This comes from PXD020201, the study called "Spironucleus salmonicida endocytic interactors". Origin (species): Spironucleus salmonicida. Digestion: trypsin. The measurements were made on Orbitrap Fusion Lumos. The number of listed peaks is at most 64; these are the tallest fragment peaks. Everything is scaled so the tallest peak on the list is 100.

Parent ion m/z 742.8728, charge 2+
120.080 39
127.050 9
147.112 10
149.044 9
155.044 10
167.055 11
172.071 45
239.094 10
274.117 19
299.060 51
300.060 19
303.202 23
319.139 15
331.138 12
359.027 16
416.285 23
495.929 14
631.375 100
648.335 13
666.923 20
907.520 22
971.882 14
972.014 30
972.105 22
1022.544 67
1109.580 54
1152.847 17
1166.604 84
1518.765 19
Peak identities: y_1 at 147.112, y_3 at 303.202, y_4 at 416.285, y_6 at 631.375, y_8 at 907.520, y_9 at 1022.544, y_10 at 1109.580, y_11 at 1166.604, b_2 at 172.071, b_3 at 319.139, y_12-H2O^2 at 648.335, b_2-NH3 at 155.044, Imm-F at 120.080
Proposed peptides:
  GNFGSDYISQIGVK	almost certain, 99%
Modifications: none
Error: +0.2 ppm
Explained intensity: 63%
Bonds covered: 9 of 13
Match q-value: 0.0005
Source protein: Uncharacterized protein (SS50377_14657, V6LLB0)
Observed mass: 1483.731 Da
Order not shown by the fragments: G1-N2, Y7-I8, S9-Q10, G12-V13